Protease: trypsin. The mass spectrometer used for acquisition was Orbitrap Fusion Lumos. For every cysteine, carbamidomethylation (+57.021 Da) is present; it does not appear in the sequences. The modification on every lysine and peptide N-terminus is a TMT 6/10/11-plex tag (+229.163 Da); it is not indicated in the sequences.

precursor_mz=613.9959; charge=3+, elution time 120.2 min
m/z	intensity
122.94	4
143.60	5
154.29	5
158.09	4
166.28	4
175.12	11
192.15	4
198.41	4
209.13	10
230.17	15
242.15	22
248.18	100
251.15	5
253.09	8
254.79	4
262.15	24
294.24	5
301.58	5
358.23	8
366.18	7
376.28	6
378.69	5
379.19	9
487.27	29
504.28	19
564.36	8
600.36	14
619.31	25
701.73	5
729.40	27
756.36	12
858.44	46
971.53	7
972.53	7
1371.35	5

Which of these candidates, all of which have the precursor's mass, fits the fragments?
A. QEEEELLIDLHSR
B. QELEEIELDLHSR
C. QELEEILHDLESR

QELEEILHDLESR, option C.

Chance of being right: 0.99
Ions assigned:
- 158.09: y1-NH3
- 175.12: y1
- 230.17: intact tag
- 251.15: internal LH
- 253.09: internal HD
- 262.15: y2
- 358.23: b1
- 366.18: internal LHD
- 378.69: y6²⁺
- 487.27: b2
- 504.28: y4
- 600.36: b3
- 619.31: y5
- 729.40: b4
- 756.36: y6
- 858.44: b5
- 971.53: b6
- 972.53: b6 M+1